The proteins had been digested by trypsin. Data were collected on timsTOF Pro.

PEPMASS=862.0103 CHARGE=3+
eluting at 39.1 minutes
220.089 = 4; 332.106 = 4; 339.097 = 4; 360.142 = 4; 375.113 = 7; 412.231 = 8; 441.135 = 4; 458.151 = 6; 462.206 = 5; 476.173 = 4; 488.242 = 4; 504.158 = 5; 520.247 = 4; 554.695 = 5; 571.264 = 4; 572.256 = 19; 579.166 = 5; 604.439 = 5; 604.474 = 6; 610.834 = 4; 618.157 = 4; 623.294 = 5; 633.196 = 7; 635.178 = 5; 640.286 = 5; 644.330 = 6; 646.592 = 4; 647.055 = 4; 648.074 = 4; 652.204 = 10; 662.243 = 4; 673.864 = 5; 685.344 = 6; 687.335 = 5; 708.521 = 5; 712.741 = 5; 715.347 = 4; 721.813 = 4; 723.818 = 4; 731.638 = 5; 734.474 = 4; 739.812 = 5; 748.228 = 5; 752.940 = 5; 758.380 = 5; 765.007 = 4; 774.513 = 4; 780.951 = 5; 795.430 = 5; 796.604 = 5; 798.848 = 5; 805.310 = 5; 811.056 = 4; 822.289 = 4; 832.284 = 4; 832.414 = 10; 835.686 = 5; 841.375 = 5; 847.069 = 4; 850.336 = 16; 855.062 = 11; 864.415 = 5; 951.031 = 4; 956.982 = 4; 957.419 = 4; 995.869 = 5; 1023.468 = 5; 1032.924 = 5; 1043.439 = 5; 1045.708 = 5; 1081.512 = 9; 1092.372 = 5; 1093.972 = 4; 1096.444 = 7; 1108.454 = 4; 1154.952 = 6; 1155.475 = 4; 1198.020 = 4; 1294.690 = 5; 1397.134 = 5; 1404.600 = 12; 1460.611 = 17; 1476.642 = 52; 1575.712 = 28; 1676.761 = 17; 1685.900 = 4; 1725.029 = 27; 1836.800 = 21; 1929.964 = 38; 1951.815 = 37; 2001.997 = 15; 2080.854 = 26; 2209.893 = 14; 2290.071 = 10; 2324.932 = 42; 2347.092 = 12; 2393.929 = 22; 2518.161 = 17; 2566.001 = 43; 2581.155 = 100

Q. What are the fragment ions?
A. 412.231 -> y_4; 572.256 -> y_5 +C[Carbamidomethyl]; 685.344 -> y_6 +L; 832.414 -> y_7 +F; 623.294 -> y_11++; 1476.642 -> y_13 +AC[Carbamidomethyl]; 1575.712 -> y_14 +V; 1676.761 -> y_15 +T; 1836.800 -> y_16 +C[Carbamidomethyl]; 1951.815 -> y_17 +D; 2080.854 -> y_18 +E; 2209.893 -> y_19 +E; 2324.932 -> y_20 +D; 375.113 -> b_4; 504.158 -> b_5 +E; 633.196 -> b_6 +E; 748.228 -> b_7 +D; 1096.444 -> y_19-H2O++; 2393.929 -> y_21-H2O; 332.106 -> int(SDE)

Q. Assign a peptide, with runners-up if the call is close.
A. DGSDEEDC[Carbamidomethyl]TVAC[Carbamidomethyl]NNGQFLC[Carbamidomethyl]AHGK
Posterior probability: 99%
Competing matches: -
Looks chimeric with: M[Oxidation]SGEC[Carbamidomethyl]APNVSVSVSTSHTTISGGGSR/3 at m/z 861.06, with 520.247 -> y_6; 652.204 -> b_6; 1929.964 -> y_20; 2290.071 -> y_23; 2347.092 -> y_24